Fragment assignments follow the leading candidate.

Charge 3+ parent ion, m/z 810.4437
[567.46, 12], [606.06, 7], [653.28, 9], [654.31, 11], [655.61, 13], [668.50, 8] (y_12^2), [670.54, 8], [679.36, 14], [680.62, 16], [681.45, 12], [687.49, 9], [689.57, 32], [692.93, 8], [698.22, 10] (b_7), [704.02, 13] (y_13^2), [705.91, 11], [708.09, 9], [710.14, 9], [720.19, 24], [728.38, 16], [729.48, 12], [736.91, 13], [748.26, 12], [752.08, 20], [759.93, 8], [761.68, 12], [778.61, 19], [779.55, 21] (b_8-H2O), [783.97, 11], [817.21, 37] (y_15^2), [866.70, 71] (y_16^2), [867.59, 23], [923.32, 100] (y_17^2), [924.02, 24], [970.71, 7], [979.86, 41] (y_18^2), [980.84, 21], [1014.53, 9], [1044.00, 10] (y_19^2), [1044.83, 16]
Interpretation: LGTAEIIVPEAPHLTGLARRDAE - 90%
PTMs: none
Chemical formula: C106H177N31O34
Theoretical neutral mass: 2428.3074 Da
Precursor error: +0.8 ppm
Bonds covered: 7 of 22
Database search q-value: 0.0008

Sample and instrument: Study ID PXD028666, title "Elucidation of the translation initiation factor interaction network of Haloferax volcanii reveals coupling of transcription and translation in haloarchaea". The sample material stems from Haloferax volcanii. The study maps the protein-protein interaction network of archaeal translation initiation factors and RNA polymerase subunits in Haloferax volcanii. N-terminally His6-tagged baits were overproduced in deletion or wild-type strains, affinity isolated under high salt, and co-isolated proteins identified by LC-MS/MS, with DHFR-overproducing and empty-vector strains as negative controls, in three biological replicates. Nickel-chelating Sepharose affinity eluates dialyzed, trypsin digested, C18 desalted; nanoLC on 50 cm C18 column, Orbitrap Velos Pro, data-dependent CID or HCD MS/MS; Proteome Discoverer SEQUEST search. Sample conditions: material: cytoplasmic extract, nickel affinity eluate; extract: His6-tag co-affinity isolation, tryptic digest. The protease used was trypsin. For these measurements the instrument was LTQ Orbitrap Velos and fragmentation was done by CID. MS2 resolution: low (0.5 m/z tolerance).